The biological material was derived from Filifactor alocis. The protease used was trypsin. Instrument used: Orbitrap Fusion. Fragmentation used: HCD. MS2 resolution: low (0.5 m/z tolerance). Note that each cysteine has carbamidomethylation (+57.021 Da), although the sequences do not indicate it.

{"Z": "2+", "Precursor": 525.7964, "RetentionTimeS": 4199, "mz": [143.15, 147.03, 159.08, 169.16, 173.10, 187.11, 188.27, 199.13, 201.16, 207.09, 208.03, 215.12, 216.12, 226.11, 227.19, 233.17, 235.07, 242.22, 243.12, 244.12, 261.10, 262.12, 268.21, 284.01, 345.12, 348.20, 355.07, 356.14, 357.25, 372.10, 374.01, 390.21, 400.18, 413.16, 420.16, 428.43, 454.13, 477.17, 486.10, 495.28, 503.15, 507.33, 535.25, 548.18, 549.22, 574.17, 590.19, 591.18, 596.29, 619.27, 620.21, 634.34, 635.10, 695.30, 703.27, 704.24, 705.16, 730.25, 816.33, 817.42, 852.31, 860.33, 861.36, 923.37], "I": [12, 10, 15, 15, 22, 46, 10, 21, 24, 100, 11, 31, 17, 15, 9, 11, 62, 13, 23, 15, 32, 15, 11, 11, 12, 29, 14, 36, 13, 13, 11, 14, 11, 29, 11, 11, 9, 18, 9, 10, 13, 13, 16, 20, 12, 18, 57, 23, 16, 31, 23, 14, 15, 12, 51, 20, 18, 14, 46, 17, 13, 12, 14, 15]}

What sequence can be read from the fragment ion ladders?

The neutral mass calculated from the precursor m/z 525.7964 and charge 2+ is 1049.578 Da.

y ions, from the C-terminus, starting at water plus a proton (19.018):
y1 147.03: +128.01 = K/Q
y2 261.10: +114.07 = N
y3 390.21: +129.11 = E
y4 503.15: +112.94 = L/I
y5 590.19: +87.04 = S
y6 703.27: +113.08 = L/I
y7 816.33: +113.06 = L/I
Last y ion to MH+: 234.26 = a gap that may be A + Y, or F + S, or H + P, or M(+15.99) + S (this step gives no order)

b ladder, starting at 1.007 for a proton, read from the N-terminus:
b2 235.07: +234.06 = a gap that may be A + Y, or F + S, or H + P, or M(+15.99) + S (this step gives no order)
b3 348.20: +113.13 = L/I
b5 548.18: +199.98 = a gap that may be A + E, or L/I + S, or T + V (this step gives no order)

These singly charged ions give only part of the sequence: [234.06]LLSLEN(K/Q). L is written for L/I.

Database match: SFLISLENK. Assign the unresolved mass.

234.06: SF, 234.100 by calculation
The peptide's calculated mass is 1049.576 Da.

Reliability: high, 99%
Peaks accounted for: 207.09 (a2), 235.07 (b2), 590.19 (y5), 703.27 (y6), 816.33 (y7), 261.10 (y2), 348.20 (b3), 591.18 (y5 13C), 548.18 (b5), 704.24 (y6 13C), 817.42 (y7 13C), 390.21 (y3), 372.10 (y3-H2O), 503.15 (y4), 147.03 (y1), 486.10 (y4-NH3)